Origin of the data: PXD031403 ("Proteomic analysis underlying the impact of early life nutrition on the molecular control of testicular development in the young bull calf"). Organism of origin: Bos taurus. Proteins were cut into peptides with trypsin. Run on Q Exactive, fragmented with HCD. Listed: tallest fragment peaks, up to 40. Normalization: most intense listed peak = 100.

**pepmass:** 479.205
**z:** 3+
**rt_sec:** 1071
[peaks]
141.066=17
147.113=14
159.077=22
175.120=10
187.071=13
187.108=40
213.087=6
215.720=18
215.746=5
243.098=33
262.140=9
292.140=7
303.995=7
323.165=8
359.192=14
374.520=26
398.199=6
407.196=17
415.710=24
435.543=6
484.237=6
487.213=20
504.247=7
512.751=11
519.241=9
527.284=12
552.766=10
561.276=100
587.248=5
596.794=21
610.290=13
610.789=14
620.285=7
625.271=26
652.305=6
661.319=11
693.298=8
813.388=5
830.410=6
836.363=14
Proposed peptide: GEFEHSETGEGEK
Posterior probability: 0.99
PTMs: none | Elemental formula: C59H86N16O26 | Calculated mass: 1434.5899 Da | Bond coverage: 6 of 12 | Organism: Bos taurus | Neutral mass: 1434.593 Da | Residues the ladder does not order: G1-E2, F3-E4, S6-E7, G9-E12
Labelled peaks: [(147.113, "y1"), (159.077, "a2"), (187.071, "b2"), (487.213, "y9^2+"), (519.241, "y5"), (620.285, "y6"), (625.271, "y11^2+"), (836.363, "y8")]